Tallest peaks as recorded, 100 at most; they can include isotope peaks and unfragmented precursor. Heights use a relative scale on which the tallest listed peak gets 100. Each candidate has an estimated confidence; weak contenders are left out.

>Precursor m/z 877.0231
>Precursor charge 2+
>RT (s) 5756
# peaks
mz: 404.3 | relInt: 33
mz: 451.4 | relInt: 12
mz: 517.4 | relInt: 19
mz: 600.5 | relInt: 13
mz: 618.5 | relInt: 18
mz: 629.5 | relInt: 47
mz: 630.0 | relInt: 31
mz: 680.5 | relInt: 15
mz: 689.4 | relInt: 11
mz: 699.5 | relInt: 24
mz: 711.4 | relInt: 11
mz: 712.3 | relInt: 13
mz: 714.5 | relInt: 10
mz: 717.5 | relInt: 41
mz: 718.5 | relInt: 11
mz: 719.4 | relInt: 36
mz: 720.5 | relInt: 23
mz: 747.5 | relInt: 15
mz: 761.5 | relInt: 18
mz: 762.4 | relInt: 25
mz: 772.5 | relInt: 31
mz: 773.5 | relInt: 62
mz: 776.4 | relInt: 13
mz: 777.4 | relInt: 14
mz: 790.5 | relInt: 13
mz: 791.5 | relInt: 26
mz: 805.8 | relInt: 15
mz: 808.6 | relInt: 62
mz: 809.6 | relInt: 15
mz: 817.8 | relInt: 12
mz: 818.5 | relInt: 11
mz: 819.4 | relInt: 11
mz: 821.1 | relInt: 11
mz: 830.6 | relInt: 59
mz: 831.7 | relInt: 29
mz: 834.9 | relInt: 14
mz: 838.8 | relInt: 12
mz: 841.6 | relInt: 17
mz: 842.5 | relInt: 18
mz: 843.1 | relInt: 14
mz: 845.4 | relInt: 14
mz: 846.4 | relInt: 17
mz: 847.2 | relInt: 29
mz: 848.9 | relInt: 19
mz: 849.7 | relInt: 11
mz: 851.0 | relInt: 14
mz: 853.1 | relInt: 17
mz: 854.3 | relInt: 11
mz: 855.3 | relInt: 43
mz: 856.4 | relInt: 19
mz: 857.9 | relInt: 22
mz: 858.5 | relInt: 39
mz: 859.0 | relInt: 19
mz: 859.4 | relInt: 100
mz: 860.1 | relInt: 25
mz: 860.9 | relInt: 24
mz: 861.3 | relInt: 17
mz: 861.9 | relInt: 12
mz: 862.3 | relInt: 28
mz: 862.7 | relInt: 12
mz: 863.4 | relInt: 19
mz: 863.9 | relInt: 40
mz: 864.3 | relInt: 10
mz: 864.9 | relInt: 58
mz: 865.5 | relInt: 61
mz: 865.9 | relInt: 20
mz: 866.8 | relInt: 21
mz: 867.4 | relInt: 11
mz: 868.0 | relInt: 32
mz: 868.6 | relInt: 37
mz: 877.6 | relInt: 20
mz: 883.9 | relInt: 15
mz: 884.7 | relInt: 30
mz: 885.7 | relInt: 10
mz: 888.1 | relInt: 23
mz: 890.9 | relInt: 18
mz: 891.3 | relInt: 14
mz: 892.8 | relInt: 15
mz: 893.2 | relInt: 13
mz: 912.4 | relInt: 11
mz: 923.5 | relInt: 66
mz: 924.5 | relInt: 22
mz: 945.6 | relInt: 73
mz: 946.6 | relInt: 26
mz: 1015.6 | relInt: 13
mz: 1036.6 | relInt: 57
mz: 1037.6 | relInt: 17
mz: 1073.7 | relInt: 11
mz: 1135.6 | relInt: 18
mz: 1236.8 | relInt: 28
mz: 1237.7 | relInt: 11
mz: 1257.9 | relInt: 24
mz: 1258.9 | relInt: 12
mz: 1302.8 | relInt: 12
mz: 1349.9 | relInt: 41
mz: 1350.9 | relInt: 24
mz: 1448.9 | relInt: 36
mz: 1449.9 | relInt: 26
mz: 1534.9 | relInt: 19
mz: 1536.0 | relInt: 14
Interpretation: (itraq8)-VLTVIN(deam)QTQK(itraq8)
ID confidence: 99%
Modified residues: an iTRAQ 8-plex tag on the N-terminus, deamidation on N6 and an iTRAQ 8-plex tag on K10
Monoisotopic mass: 1752.0607 Da
Error: -16.5 ppm
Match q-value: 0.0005
Residues the ladder does not order: T8-Q9
Interpreted peaks: 404.3 = b1, 451.4 = y1, 517.4 = b2, 600.5 = b3-18, 618.5 = b3, 680.5 = y3, 699.5 = b4-18, 717.5 = b4, 718.5 = b4 isotope, 790.5 = y4-18, 791.5 = y4-17, 808.6 = y4, 809.6 = y4 isotope, 830.6 = b5, 831.7 = b5 isotope, 868.0 = prec-18^2, 923.5 = y5, 924.5 = y5 isotope, 945.6 = b6, 946.6 = b6 isotope, 1036.6 = y6, 1037.6 = y6 isotope, 1073.7 = b7, 1135.6 = y7, 1236.8 = y8, 1237.7 = y8 isotope, 1302.8 = b9, 1349.9 = y9, 1350.9 = y9 isotope

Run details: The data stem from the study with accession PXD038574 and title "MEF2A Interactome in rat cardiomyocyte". Origin (species): Rattus norvegicus. Recorded for this sample: strain: Sprague Dawley; material: primary neonatal cardiomyocytes; treatment: anti-Flag immunoprecipitation; medium: DMEM/F12 with 10% fetal bovine serum; mixed conditions: 3 Flag-MEF2A transfected and 3 non-transfected control IPs. Proteins were subjected to digestion with trypsin. Spectra were acquired by CID fragmentation; the instrument was Orbitrap Fusion. MS2 resolution: low (0.5 m/z tolerance).